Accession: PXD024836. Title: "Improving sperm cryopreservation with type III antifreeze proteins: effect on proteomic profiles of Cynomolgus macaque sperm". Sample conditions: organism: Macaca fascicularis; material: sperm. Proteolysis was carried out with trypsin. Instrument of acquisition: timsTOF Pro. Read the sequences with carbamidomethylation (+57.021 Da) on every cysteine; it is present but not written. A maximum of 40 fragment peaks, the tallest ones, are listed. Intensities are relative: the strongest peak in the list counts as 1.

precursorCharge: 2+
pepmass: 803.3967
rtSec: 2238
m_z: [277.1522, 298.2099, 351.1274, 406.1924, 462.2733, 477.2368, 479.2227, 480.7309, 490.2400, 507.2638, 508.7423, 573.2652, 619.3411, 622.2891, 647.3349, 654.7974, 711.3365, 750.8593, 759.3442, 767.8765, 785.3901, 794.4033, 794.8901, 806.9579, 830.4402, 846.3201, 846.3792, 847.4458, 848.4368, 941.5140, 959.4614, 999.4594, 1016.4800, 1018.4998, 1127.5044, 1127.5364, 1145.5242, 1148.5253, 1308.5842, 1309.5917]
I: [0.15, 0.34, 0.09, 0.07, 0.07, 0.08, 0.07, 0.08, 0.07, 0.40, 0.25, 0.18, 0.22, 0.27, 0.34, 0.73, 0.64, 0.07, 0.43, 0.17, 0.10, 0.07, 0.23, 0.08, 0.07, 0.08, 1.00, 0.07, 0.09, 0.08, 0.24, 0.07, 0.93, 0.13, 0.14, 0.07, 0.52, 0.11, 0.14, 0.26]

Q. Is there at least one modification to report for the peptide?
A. No, none.

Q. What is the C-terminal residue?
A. Arginine (R)

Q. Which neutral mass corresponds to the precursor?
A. Neutral mass = 2 × (m/z − 1.00728) = 1604.779 Da.

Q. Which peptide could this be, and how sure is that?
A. ALLYEGISHDFQGR (prob. 99%)

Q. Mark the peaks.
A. 277.1522 (internal-LY) | 298.2099 (b3) | 406.1924 (internal-LYE) | 490.2400 (y4-NH3) | 507.2638 (y4) | 508.7423 (y9^2+) | 573.2652 (y10^2+) | 619.3411 (a6) | 622.2891 (y5) | 647.3349 (b6) | 654.7974 (y11^2+) | 711.3365 (y12^2+) | 759.3442 (y6) | 767.8765 (y13^2+) | 794.8901 (precursor-NH3^2+) | 846.3792 (y7) | 847.4458 (b8) | 959.4614 (y8) | 999.4594 (y9-NH3) | 1016.4800 (y9) | 1127.5044 (y10-H2O) | 1145.5242 (y10) | 1308.5842 (y11)

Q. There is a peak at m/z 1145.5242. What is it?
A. The m/z 1145.5242 peak is y10, meaning the last 10 residues (EGISHDFQGR), charge 1+.

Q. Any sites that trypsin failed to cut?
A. There are none.

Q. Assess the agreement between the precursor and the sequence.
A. The calculated m/z is 803.4046, so the error is -9.9 ppm.